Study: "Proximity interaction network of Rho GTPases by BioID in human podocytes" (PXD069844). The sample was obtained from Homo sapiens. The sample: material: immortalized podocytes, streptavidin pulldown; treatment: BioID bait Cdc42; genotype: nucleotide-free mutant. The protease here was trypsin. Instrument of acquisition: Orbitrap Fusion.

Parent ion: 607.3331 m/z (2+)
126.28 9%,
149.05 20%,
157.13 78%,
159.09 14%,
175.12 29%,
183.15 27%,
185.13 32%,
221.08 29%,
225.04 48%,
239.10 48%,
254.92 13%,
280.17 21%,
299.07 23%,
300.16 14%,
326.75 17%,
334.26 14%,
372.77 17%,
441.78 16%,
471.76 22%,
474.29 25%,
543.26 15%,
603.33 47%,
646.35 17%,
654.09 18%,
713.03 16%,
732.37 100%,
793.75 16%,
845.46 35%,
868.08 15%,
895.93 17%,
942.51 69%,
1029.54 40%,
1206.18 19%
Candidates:
#1 ALSPLEEWLR 99%
Formula: C56H88N14O16 | Theoretical neutral mass: 1212.6503 Da | Error: +1.1 ppm | Intensity explained: 52% | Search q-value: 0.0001 | Protein match: Valine--tRNA ligase (VARS1, P26640) | Precursor neutral mass: 1212.652 Da | Order not shown by the fragments: A1-L2, W8-L9
Matched peaks: 175.12 -> y(1)+, 474.29 -> y(3)+, 603.33 -> y(4)+, 732.37 -> y(5)+, 845.46 -> y(6)+, 942.51 -> y(7)+, 471.76 -> y(7)++, 1029.54 -> y(8)+, 185.13 -> b(2)+, 157.13 -> a(2)+, 159.09 -> W immonium